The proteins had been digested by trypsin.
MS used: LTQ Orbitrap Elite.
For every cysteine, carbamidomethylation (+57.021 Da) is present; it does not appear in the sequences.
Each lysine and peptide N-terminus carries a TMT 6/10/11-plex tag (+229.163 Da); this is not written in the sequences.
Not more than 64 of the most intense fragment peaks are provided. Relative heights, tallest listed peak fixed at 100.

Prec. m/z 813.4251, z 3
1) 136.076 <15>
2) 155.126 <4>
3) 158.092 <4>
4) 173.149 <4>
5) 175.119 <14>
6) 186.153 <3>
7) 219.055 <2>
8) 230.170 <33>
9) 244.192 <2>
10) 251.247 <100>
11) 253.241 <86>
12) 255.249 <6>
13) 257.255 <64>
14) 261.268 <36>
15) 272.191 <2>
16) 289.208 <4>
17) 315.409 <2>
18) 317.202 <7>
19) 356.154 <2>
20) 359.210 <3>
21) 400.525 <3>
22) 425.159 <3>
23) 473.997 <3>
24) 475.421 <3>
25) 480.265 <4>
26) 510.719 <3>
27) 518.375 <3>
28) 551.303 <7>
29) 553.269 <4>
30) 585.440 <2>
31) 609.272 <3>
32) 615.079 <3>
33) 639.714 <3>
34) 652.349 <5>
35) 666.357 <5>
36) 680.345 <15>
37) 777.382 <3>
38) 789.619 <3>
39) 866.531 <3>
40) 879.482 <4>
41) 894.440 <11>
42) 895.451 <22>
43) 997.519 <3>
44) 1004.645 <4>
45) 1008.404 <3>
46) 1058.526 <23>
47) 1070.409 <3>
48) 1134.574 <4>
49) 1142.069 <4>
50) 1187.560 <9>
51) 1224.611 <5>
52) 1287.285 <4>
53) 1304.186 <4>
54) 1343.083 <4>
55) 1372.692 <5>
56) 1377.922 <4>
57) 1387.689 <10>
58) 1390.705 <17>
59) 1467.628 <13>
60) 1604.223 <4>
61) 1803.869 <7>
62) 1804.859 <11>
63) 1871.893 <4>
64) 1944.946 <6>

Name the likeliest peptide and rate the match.
SYAEVDKEYTQIYNTR, probability 99%

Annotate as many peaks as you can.
230.170 is intact tag, 1058.526 is y8, 680.345 is b4, 136.076 is imm. Y, 175.119 is y1, 894.440 is b6, 1187.560 is y9, 551.303 is b3, 317.202 is b1, 666.357 is y5, 652.349 is a4, 480.265 is b2, 158.092 is y1-NH3, 553.269 is y4, 289.208 is a1, 777.382 is y6-NH3